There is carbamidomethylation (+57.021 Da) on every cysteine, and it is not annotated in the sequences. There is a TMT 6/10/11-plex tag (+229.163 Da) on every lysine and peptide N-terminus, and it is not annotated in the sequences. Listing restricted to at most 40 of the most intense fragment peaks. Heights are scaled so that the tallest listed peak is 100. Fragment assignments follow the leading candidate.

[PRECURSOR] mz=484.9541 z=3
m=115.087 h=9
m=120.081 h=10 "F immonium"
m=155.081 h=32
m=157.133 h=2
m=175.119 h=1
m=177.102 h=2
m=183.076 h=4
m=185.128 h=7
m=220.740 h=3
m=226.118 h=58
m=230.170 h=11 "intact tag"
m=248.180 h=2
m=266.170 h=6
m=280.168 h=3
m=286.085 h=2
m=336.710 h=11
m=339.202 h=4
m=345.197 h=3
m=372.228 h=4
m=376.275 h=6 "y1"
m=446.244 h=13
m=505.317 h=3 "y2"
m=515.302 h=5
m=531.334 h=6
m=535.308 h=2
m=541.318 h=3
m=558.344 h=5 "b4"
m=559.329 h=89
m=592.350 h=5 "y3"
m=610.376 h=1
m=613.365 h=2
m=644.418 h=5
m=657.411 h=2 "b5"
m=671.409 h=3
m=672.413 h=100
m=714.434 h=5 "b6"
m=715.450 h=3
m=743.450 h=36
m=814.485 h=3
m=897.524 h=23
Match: TLGGVGFSEK
Probability correct: 90%
Chemical formula: C60[13C]8H111N13[15N]2O19 | Calculated mass: 1451.8390 Da | Explained intensity: 10% | Bonds covered: 6 of 9 | Source protein: UDP-N-acetylenolpyruvoylglucosamine reductase (murB, A0ABX6NE71) | Organism: Oceanidesulfovibrio marinus | Residues the ladder does not order: T1-G4

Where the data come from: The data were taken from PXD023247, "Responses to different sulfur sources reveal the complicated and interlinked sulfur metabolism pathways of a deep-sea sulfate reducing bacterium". Source organism: Oceanidesulfovibrio marinus. Sample conditions: run type: fraction series; strain: CS1; material: cells. Proteins were proteolysed with trypsin. Acquired on Q Exactive Plus with HCD.